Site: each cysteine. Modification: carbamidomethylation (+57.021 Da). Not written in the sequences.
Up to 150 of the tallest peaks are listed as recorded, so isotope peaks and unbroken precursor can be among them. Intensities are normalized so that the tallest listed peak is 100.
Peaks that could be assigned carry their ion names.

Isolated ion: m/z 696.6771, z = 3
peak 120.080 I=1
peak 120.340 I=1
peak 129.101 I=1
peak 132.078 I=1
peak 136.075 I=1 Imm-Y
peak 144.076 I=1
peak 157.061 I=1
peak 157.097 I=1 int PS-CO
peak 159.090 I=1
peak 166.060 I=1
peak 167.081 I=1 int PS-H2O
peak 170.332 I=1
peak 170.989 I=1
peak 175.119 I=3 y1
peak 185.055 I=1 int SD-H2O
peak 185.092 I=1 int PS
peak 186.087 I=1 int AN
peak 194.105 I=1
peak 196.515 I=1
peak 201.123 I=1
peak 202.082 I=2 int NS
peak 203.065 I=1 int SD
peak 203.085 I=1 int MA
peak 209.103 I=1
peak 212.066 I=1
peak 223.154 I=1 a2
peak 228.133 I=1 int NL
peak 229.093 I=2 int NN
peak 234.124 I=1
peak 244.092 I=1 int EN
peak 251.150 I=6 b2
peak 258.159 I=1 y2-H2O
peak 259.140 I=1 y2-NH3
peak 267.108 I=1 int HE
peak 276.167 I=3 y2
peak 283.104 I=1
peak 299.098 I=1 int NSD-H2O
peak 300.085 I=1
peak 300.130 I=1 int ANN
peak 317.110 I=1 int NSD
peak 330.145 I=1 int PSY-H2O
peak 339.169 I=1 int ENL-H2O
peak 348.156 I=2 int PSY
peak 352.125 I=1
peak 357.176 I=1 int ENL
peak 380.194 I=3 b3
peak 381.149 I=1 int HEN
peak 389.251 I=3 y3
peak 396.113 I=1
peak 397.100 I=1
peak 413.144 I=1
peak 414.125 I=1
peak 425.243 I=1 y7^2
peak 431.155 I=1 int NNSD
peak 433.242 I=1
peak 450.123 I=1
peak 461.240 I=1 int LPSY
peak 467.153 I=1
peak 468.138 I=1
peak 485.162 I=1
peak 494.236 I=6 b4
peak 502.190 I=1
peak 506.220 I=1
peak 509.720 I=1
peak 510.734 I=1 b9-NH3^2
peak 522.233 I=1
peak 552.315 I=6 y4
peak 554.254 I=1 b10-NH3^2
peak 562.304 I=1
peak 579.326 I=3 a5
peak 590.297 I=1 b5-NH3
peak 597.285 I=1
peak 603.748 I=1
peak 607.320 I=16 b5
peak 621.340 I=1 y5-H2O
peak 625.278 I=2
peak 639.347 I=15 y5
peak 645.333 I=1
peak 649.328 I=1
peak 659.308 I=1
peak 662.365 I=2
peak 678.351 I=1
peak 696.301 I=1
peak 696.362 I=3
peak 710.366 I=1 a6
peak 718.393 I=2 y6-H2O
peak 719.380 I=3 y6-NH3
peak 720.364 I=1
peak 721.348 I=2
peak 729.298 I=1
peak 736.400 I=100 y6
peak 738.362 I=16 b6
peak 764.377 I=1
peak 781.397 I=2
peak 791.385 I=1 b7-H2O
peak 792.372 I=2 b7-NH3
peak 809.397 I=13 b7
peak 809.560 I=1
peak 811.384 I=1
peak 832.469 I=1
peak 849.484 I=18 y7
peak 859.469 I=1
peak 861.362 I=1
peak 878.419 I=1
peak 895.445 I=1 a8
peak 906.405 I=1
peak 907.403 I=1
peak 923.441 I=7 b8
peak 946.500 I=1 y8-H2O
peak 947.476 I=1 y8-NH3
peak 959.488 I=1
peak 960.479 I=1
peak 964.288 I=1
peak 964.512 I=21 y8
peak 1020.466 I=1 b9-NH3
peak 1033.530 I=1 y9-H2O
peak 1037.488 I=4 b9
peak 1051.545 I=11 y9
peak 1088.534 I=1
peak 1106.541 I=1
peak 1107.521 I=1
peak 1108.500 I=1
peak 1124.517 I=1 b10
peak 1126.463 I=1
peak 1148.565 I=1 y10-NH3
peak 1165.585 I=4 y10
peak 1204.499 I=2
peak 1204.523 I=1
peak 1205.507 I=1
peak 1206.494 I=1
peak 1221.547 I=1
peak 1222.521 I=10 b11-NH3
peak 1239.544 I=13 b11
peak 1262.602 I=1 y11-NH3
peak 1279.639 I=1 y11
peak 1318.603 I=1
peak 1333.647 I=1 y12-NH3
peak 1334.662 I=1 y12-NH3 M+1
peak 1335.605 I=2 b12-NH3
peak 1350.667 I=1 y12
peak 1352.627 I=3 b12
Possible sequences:
1. LHENLMANNSDLPSYLTR - 50%
2. LHENLMANNSDLPSYITR - 50%
Mass alone cannot separate the I and L versions.
Measured neutral mass: 2087.009 Da

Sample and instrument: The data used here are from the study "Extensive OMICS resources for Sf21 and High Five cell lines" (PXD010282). The study covers Spodoptera frugiperda and Trichoplusia ni. The sample: strain: High Five; material: cells; extract: tryptic peptides, high pH reversed-phase prefractionated; method: MaxQuant Andromeda peak list, HCD FTMS. The sample was digested using trypsin. The software merged each recognised isotope cluster into one peak at charge 1.